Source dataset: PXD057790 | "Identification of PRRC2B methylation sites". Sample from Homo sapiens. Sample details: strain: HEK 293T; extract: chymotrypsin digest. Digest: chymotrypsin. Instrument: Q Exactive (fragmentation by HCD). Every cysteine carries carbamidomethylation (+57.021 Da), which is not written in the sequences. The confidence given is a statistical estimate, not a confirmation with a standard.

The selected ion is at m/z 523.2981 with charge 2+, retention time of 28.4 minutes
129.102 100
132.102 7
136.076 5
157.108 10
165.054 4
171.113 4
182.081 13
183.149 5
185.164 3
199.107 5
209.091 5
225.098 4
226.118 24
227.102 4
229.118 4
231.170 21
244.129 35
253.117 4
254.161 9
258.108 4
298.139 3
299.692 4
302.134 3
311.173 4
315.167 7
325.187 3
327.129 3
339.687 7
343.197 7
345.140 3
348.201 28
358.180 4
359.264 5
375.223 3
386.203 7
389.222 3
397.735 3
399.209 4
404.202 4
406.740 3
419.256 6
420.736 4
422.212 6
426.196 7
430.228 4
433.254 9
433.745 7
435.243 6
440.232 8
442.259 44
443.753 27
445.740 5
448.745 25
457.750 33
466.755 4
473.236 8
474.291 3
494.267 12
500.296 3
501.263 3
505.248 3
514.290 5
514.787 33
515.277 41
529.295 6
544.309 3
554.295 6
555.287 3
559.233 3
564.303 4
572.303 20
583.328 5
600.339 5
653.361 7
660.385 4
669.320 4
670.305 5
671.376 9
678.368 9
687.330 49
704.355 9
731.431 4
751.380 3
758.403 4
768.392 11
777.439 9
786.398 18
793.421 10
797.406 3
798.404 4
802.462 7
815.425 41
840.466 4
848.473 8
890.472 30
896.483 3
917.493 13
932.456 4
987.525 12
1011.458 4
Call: KDAASVDKVL (99%)
Elemental formula: C45H80N12O16; Calculated mass: 1044.5815 Da; Backbone bonds with an ion: 9 of 9; Species: Homo sapiens; Neutral mass: 1044.582 Da
Annotated peaks: 132.102 = y1; 226.118 = b2-H2O; 227.102 = b2-NH3; 231.170 = y2; 244.129 = b2; 258.108 = internal DAA; 298.139 = b3-NH3; 302.134 = internal SVD; 315.167 = b3; 343.197 = internal VDK; 345.140 = internal DAAS; 359.264 = y3; 386.203 = b4; 399.209 = b8-H2O++; 430.228 = internal SVDK; 448.745 = b9-H2O++; 457.750 = b9++; 473.236 = b5; 474.291 = y4; 514.290 = p-H2O++; 514.787 = p-NH3++; 544.309 = a6; 554.295 = b6-H2O; 572.303 = b6; 669.320 = b7-H2O; 670.305 = b7-NH3; 687.330 = b7; 731.431 = y7; 798.404 = b8-NH3; 802.462 = y8; 815.425 = b8; 896.483 = b9-H2O; 917.493 = y9